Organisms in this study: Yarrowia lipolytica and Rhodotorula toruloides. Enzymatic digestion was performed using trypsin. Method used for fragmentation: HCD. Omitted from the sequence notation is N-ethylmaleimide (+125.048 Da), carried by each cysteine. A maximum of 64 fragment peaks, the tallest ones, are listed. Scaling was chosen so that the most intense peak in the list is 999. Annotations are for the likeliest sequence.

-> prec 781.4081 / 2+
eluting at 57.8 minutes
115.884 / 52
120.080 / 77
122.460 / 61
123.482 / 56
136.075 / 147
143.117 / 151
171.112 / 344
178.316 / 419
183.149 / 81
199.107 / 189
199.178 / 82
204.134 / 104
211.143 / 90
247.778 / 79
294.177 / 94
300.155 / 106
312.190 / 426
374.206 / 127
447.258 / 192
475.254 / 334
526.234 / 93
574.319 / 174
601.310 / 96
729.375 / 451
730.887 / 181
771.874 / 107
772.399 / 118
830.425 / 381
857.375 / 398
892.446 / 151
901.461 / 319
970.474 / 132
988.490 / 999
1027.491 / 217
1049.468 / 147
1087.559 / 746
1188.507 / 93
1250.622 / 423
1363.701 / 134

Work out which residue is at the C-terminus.
Lysine (K)

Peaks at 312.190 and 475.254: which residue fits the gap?
The two peaks differ by 163.064; this matches tyrosine (Y), residue mass 163.063.

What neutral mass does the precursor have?
First m/z − 1.00728, then × 2: 1560.802 Da.

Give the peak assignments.
204.134 y2, 729.375 y7, 830.425 y8, 901.461 y9, 988.490 y10, 1087.559 y11, 1250.622 y12, 1363.701 y13, 730.887 y14 2+, 199.107 b2, 312.190 b3, 475.254 b4, 574.319 b5, 970.474 y10-H2O, 294.177 b3-H2O, 171.112 a2, 447.258 a4, 772.399 precursor-H2O 2+, 183.149 internal PL-CO, 211.143 internal PL, 374.206 internal PLY, 136.075 imm(Y)

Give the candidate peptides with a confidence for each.
TPLYVSATPAELDGK [very strong, 99%]

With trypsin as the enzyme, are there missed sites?
Zero missed sites.

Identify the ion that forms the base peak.
The peak at m/z 988.490 is assigned to y10, which represents the last 10 residues (SATPAELDGK), charge 1+.

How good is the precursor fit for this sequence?
Calculated m/z: 781.4090; error: -1.2 ppm.

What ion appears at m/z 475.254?
mz=475.254; ion=b4; description=the first 4 residues (TPLY), charge 1+